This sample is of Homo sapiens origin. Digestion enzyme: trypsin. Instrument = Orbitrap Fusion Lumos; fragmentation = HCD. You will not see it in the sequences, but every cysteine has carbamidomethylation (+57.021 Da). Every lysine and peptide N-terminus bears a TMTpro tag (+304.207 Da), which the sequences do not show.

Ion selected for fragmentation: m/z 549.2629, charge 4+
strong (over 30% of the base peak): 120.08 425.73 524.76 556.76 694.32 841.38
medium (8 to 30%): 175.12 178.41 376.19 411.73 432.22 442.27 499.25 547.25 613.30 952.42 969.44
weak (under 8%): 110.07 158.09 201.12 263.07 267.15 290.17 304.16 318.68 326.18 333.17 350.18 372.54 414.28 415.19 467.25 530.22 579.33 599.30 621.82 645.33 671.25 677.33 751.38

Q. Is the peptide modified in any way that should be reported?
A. Yes - oxidation on M6.

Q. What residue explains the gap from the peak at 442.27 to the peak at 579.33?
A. For a gap of 137.06, the match is histidine (H), with residue mass 137.06.

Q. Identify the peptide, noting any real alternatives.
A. HHGDVM(+15.99)DLQFFDQER
Est. probability: 99%

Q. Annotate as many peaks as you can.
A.
- 110.07: imm. H
- 120.08: imm. F
- 158.09: y1-NH3
- 175.12: y1
- 263.07: int M(+15.99)D
- 290.17: b2^2
- 304.16: y2
- 318.68: b3^2
- 333.17: b6^3
- 376.19: b4^2
- 414.28: a1
- 415.19: y3-NH3
- 425.73: b5^2
- 432.22: y3
- 442.27: b1
- 499.25: b6^2
- 530.22: y4-NH3
- 547.25: y4
- 556.76: b7^2
- 579.33: b2
- 613.30: b8^2
- 677.33: b9^2
- 694.32: y5
- 751.38: b4
- 841.38: y6
- 952.42: y7-NH3
- 969.44: y7

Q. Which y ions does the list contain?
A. y1, y2, y3, y4, y5, y6 and y7.

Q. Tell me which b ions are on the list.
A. b1, b2, b3, b4, b5, b6, b7, b8 and b9.

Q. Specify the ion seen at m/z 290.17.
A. What appears at m/z 290.17 is b2^2, namely the first 2 residues (HH), charge 2+.